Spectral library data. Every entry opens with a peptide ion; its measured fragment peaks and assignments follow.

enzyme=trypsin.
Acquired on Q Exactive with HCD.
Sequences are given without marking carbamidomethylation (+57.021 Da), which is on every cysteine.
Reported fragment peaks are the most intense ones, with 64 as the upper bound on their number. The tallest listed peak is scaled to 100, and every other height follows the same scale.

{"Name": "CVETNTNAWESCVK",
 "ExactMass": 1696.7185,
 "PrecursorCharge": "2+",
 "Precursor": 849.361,
 "m_z": [117.056, 120.081, 126.055, 127.039, 129.103, 133.043, 136.076, 138.055, 141.102, 145.050, 147.114, 157.051, 157.099, 163.061, 168.066, 169.098, 171.065, 183.066, 186.077, 187.091, 201.077, 204.087, 232.112, 234.106, 254.150, 260.108, 265.094, 269.125, 300.122, 319.200, 371.156, 375.201, 387.168, 389.150, 391.668, 444.633, 459.218, 468.240, 493.246, 495.224, 601.015, 622.279, 622.866, 623.298, 627.269, 733.331, 808.370, 811.355, 876.407, 879.409, 943.420, 960.421, 976.972, 1094.496, 1309.604, 1438.637],
 "h": [4, 9, 11, 17, 12, 7, 9, 29, 5, 15, 9, 6, 6, 8, 14, 13, 6, 20, 11, 6, 10, 38, 100, 6, 8, 44, 8, 13, 10, 8, 13, 9, 7, 17, 7, 9, 7, 8, 27, 13, 7, 15, 8, 9, 11, 9, 15, 10, 15, 19, 13, 13, 15, 13, 19, 14],
 "assignment": ["", "", "", "", "y1-H2O", "a1", "", "", "", "", "y1", "", "", "", "", "", "", "", "", "", "", "", "a2", "", "", "b2", "", "", "", "", "", "", "int AWE", "b3", "", "", "", "", "y4", "", "", "", "", "", "", "", "y6", "", "", "y7", "", "", "", "y9", "y11", "y12"]}
Confidence in the match: strong, 90%

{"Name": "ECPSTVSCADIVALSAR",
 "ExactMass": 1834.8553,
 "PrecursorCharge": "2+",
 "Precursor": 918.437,
 "m_z": [129.066, 136.076, 138.055, 147.077, 175.120, 185.093, 185.129, 200.104, 201.088, 204.088, 218.115, 240.098, 244.074, 246.133, 250.119, 257.126, 268.130, 272.070, 286.139, 289.151, 290.082, 313.188, 333.188, 341.147, 357.215, 367.202, 385.210, 399.708, 436.218, 446.274, 454.232, 510.250, 517.310, 519.254, 521.183, 528.259, 539.193, 577.796, 616.377, 656.268, 699.328, 710.355, 717.339, 729.468, 730.462, 773.904, 781.391, 798.410, 844.489, 862.376, 915.525, 1012.531, 1037.500, 1038.501, 1055.520, 1075.566, 1080.560, 1154.578, 1162.591, 1261.670, 1362.707, 1411.679, 1449.760, 1546.797],
 "h": [14, 6, 6, 7, 9, 6, 8, 41, 22, 6, 18, 7, 5, 6, 15, 8, 22, 10, 7, 11, 18, 8, 18, 9, 6, 7, 6, 5, 5, 9, 11, 7, 22, 18, 10, 10, 5, 12, 17, 6, 6, 8, 6, 15, 8, 18, 9, 9, 14, 9, 14, 7, 6, 6, 10, 25, 7, 9, 100, 22, 14, 6, 7, 21],
 "assignment": ["", "", "", "", "y1", "int PS", "int AL", "", "", "", "", "", "", "", "", "", "int PST-H2O", "b2-H2O", "int PST", "", "b2", "", "y3", "", "", "", "int PSTV", "", "", "y4", "", "", "y5", "", "", "", "", "", "y6", "b6-H2O", "", "", "", "y7", "", "y15++", "", "", "y8", "", "y9", "", "", "", "", "y10", "", "", "y11", "y12", "y13", "", "y14", "y15"]}
Confidence in the match: very strong, 99%